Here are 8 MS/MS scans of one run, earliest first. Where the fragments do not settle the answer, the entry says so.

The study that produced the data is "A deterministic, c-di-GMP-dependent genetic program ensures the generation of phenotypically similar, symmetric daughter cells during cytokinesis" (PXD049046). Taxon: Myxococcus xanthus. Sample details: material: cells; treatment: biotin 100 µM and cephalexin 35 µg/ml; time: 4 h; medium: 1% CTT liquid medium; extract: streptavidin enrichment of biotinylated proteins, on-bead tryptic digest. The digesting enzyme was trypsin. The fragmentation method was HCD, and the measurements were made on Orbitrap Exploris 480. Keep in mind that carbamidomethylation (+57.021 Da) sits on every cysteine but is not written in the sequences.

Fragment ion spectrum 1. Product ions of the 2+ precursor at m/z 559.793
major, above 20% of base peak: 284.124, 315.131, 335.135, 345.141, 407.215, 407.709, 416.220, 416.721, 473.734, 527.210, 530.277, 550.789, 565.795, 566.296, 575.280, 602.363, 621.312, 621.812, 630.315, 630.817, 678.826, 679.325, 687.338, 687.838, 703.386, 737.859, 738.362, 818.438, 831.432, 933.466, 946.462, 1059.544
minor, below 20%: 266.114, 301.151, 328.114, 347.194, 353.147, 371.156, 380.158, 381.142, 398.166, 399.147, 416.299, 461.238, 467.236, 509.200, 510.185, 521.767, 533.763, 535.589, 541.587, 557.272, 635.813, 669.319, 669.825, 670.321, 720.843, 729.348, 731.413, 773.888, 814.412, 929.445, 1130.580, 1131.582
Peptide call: GKDSEADKLR - strong
Chemical formula: C45H79N15O18 | Bonds covered: 5 of 9 | Protein's organism: Myxococcus xanthus
Assigned peaks: b3-NH3 (284.12); b3 (301.15); b4-NH3 (371.16); y3 (416.30); y8++ (467.24); prec-H2O++ (550.79); y5 (602.36); y6 (731.41); y7 (818.44); y8 (933.47)
Another precursor seems to contribute: EATNEALDQKNNEAK/3 at m/z 558.94, with y3 (347.19); y4 (461.24); y5 (575.28); b7 (729.35); y7 (831.43); y8 (946.46); y9 (1059.54); y10 (1130.58)

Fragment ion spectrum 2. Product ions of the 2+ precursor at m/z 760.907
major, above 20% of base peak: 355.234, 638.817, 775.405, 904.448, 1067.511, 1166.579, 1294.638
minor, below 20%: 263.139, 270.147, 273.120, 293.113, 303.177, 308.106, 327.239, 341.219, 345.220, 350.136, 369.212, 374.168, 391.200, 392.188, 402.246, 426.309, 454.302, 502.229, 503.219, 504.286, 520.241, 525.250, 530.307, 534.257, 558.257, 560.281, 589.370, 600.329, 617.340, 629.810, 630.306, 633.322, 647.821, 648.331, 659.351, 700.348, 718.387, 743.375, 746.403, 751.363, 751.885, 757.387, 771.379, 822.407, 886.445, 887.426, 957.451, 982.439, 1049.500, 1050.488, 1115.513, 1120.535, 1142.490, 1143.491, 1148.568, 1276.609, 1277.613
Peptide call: LIQVYEGTSQVQR - very strong
Chemical formula: C66H109N19O22 | Bonds covered: 10 of 12
Assigned peaks: internal VY (263.14); internal YE (293.11); y2 (303.18); a3 (327.24); internal IQV (341.22); internal YEG (350.14); b3 (355.23); internal GTSQ (374.17); internal QVY (391.20); y3 (402.25); a4 (426.31); b4 (454.30); internal QVYE (520.24); y9-H2O++ (525.25); y4 (530.31); y9++ (534.26); y5 (617.34); y11-H2O++ (638.82); y11++ (647.82); y6 (718.39); b6 (746.40); y7 (775.41); y8-H2O (886.45); y8-NH3 (887.43); y8 (904.45); y9-H2O (1049.50); y9-NH3 (1050.49); y9 (1067.51); y10-H2O (1148.57); y10 (1166.58); y11-NH3 (1277.61); y11 (1294.64)

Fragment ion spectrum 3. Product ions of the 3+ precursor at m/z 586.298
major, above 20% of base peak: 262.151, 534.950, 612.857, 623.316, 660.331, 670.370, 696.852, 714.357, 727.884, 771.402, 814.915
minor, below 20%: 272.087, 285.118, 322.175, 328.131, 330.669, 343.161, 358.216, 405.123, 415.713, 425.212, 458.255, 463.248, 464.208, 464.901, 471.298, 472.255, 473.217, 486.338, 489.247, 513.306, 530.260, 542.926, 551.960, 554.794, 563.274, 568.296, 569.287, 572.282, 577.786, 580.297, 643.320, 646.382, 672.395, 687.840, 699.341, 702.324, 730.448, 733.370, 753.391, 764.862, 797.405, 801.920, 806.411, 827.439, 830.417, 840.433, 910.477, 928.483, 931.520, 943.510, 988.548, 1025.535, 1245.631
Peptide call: GASSDDPADRLGEVLVR - very strong
Chemical formula: C72H121N23O28 | Bonds covered: 7 of 16
Assigned peaks: b4-H2O (285.12); internal SSDD (405.12); y8++ (471.30); y4 (486.34); prec-H2O+++ (580.30); y11++ (612.86); y12++ (670.37); y13++ (727.88); y14++ (771.40); y15++ (814.92)

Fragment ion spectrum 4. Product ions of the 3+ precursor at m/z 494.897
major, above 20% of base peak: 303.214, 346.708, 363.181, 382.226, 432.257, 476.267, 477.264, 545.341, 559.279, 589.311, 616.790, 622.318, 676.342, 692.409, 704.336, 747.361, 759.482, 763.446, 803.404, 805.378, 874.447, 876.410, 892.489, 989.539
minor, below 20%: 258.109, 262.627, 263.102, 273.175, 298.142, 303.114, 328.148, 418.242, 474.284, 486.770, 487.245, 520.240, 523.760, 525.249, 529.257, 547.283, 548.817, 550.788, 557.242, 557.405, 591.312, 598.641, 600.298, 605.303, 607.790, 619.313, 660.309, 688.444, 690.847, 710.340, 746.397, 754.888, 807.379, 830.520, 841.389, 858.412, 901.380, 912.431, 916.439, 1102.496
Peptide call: NAFTHAMYEAATR - strong
Chemical formula: C64H95N19O20S | Bonds covered: 6 of 12
Assigned peaks: y4 (418.24); y9++ (525.25); y5 (547.28); y6 (710.34); y7 (841.39); y8 (912.43)
Another precursor seems to contribute: IAGEVKDFEPEAFIEKR/4 at m/z 495.26, with y2 (303.21); y3 (432.26); y4 (545.34); y5 (692.41); y6 (763.45); y7 (892.49); y8 (989.54)

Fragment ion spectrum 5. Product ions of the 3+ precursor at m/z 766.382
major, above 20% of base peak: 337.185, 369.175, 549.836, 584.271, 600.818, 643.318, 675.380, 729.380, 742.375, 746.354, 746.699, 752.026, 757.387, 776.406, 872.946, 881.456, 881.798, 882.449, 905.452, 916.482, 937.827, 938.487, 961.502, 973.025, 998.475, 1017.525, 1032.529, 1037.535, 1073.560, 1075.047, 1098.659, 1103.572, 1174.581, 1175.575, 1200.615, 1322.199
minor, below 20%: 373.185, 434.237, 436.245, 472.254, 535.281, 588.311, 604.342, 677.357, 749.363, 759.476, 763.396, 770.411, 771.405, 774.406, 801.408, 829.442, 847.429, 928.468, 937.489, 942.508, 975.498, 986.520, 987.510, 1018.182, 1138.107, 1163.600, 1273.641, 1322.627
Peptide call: SAYYVVEDAVPAGFVPLQEDK - strong
Chemical formula: C106H157N23O34 | Bonds covered: 6 of 20
Assigned peaks: b5 (584.27); y11++ (600.82); y13-NH3++ (677.36); y6 (729.38); y8 (975.50); y9 (1032.53); y10 (1103.57); y11 (1200.62); b13 (1322.63)

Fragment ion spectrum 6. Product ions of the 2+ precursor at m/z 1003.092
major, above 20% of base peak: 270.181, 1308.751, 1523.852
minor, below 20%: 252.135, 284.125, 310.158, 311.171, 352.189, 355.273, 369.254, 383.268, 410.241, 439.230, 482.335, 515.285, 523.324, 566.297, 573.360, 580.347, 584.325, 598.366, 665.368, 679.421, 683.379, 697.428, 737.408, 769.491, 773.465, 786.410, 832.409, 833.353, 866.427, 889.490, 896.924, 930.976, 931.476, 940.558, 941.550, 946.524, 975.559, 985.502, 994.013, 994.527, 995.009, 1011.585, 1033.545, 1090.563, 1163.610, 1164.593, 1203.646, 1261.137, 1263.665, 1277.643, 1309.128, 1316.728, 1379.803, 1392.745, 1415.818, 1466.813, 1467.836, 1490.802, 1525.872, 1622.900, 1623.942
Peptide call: GLVLVGSAPTVAGNPVALELK - very strong
Chemical formula: C91H157N23O27 | Bonds covered: 10 of 20
Assigned peaks: b3 (270.18); internal NPV (311.17); a4 (355.27); internal VLVG (369.25); b4 (383.27); b5 (482.34); y5 (573.36); b8-H2O (679.42); b8 (697.43); y7 (769.49); y9 (940.56); y10 (1011.59); y13 (1308.75); b15-NH3 (1316.73); y14 (1379.80); y15 (1466.81); y16 (1523.85); y17 (1622.90)

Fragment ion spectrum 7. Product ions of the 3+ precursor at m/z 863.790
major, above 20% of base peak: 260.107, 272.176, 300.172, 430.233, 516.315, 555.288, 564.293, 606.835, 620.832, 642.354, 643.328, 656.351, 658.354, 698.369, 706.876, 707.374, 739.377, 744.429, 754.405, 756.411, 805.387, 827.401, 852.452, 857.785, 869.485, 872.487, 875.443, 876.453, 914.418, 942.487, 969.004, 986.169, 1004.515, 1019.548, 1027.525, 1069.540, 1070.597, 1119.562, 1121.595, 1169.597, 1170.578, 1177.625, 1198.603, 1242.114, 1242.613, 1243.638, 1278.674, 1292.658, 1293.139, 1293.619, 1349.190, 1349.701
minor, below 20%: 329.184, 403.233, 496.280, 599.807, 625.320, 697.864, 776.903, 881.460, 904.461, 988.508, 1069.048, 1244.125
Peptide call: RPEATSKVEELATGTFQEVILDR - very strong
Chemical formula: C112H185N31O39 | Bonds covered: 11 of 22 | Protein's organism: Myxococcus xanthus
Assigned peaks: y3 (403.23); y4 (516.32); b5 (555.29); b10++ (564.29); b11++ (620.83); b12++ (656.35); b13-H2O++ (697.86); b13-NH3++ (698.37); b13++ (706.88); b13++ iso1 (707.37); y6 (744.43); b15-H2O++ (776.90); b8-NH3 (852.45); prec-H2O+++ (857.79); b8 (869.49); y7 (872.49); y8 (1019.55); y10 (1177.63); y11 (1278.67); y12 (1349.70)

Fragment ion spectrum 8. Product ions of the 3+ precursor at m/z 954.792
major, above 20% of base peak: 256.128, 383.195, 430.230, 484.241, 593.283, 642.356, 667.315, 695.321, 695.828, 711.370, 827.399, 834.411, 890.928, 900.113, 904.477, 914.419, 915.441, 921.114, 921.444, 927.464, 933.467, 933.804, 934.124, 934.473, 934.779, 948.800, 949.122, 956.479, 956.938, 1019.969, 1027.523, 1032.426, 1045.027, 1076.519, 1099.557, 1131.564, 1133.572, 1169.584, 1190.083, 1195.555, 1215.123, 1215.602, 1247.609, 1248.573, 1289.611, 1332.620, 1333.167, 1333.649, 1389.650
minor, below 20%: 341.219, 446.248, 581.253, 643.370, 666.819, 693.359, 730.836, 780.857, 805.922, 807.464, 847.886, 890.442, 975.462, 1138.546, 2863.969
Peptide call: TPGLDNLLQMSGFVGHGFMM(ox)APAVAER - weak; alternatively TPGLDNLLQMSGFVGHGFM(ox)MAPAVAER - weak
The fragments leave the site open.
Assigned peaks, taking the likeliest candidate: b3 (256.13); internal NLL (341.22); internal PGLD (383.20); b5 (484.24); b6-NH3 (581.25); y6 (642.36); y12++ (666.82); y12++ iso1 (667.32); b7-H2O (693.36); y13++ (695.32); b7 (711.37); b16++ (834.41); y26+++ (921.11); y26+++ iso1 (921.44); b18-H2O++ (927.46); prec-CH4SO+++ (933.47); prec-CH4SO+++ iso1 (933.80); prec-H2O+++ (948.80); prec-NH3+++ (949.12); y19++ (1019.97); y20++ (1076.52); y11-CH4SO (1131.56); y10 (1138.55); y22++ (1190.08); y11 (1195.56); y23++ (1247.61); y12 (1332.62); y13 (1389.65)